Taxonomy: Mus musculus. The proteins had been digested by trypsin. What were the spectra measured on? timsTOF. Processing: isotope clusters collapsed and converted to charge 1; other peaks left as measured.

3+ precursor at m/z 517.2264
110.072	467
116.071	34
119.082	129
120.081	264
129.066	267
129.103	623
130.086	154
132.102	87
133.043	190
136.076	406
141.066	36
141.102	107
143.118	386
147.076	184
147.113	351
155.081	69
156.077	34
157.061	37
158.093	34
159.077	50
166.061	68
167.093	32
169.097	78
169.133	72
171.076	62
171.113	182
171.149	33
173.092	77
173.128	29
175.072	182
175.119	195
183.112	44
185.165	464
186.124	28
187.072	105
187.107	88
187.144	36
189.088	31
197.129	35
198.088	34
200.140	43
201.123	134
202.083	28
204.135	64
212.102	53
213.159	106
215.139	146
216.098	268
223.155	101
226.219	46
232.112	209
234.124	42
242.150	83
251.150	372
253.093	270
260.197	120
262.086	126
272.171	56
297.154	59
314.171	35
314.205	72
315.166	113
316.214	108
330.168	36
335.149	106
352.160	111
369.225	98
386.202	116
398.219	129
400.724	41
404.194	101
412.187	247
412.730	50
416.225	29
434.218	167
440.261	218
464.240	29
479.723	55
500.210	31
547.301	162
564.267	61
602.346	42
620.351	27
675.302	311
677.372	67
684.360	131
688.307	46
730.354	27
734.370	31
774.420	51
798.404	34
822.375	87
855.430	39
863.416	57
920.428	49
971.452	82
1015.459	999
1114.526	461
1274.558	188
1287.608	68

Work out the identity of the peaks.
Imm-H 110.072, Imm-C(cam) 133.043, a2 147.076, b2-H2O 157.061, y1-NH3 158.093, b2 175.072, y1 175.119, y2 335.149, y3 434.218, y7++ 479.723, y4 547.301, y5 684.360, y11++ 688.307, y6 798.404, y8 1015.459, y9 1114.526, y10 1274.558

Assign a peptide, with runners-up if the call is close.
SSTC[Carbamidomethyl]VGC[Carbamidomethyl]NHLVC[Carbamidomethyl]R
Estimated probability: 99%

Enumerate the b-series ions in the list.
b2.

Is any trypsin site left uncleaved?
None present.

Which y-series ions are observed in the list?
y1, y2, y3, y4, y5, y6, y7, y8, y9, y10 and y11.